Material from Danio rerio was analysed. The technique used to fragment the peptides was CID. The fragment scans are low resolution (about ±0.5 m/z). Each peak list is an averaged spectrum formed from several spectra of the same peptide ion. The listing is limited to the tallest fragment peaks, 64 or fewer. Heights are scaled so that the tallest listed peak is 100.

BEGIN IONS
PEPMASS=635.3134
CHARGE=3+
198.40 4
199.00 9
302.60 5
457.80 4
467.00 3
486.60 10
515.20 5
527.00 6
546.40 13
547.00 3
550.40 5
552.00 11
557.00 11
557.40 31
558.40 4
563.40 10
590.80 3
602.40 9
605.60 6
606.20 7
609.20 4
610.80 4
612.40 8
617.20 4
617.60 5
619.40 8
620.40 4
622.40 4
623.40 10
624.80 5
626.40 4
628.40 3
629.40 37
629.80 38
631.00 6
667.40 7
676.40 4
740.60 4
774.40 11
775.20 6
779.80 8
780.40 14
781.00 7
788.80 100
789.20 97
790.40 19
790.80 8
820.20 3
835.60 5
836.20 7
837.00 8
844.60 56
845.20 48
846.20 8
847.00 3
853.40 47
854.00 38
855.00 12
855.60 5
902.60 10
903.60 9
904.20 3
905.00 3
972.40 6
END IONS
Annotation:
* 546.40 = y5
* 774.40 = y7
* 972.40 = y9
* 486.60 = y9²⁺
* 619.40 = y11²⁺
* 676.40 = y12²⁺
* 740.60 = y13²⁺
* 788.80 = y14²⁺
* 853.40 = y15²⁺
* 602.40 = y16³⁺
* 199.00 = b2
* 667.40 = b6
* 467.00 = b8²⁺
* 844.60 = y15-H2O²⁺
* 557.00 = b10-H2O²⁺
* 629.40 = precursor-H2O³⁺
Suggested sequence: VVEPQNHQPTNNPNTSK
Match probability: 0.99
Modifications: none | Calculated mass: 1902.9184 Da | Explained intensity: 39% | Order taken from the database: H7-Q8, P9-T10, P13-K17